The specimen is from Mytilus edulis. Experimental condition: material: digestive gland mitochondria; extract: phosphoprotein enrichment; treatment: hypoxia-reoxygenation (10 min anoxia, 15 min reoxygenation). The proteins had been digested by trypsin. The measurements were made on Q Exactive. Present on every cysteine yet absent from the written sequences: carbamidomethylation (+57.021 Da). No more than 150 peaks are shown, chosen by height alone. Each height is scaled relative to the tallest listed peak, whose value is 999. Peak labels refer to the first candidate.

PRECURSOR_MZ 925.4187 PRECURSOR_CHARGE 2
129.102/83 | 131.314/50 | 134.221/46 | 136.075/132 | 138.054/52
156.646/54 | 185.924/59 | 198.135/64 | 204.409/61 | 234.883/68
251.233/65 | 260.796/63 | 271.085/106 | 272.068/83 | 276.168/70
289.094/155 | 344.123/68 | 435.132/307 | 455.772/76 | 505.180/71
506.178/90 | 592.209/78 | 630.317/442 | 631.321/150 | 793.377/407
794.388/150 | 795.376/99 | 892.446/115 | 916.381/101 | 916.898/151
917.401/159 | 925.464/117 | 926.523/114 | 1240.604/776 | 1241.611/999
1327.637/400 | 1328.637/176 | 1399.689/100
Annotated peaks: y2 = 276.168; y5 = 630.317; y6 = 793.377; y7 = 892.446; y11 = 1240.604; y12 = 1327.637; b2 = 289.094; b2-H2O = 271.085; b2-NH3 = 272.068; b3-NH3 = 435.132; b4-H2O = 505.180; b5-H2O = 592.209; prec-NH3^2 = 916.898; Imm-Y = 136.075; y5 13C = 631.321; y6 13C = 794.388; prec-NH3^2 13C = 917.401; y11 13C = 1241.611; y12 13C = 1328.637
Proposed sequence: QCYASPGGHVYPQETR 90%
PTMs: only the fixed ones
Elemental formula: C79H116N24O26S
Precursor mass error: +0.8 ppm
Matched intensity: 77%
Cleavages seen: 7 of 15
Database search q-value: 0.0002
Precursor neutral mass: 1848.823 Da
Residues the ladder does not order: Q1-C2, Y3-A4, P6-H9, P12-E14, T15-R16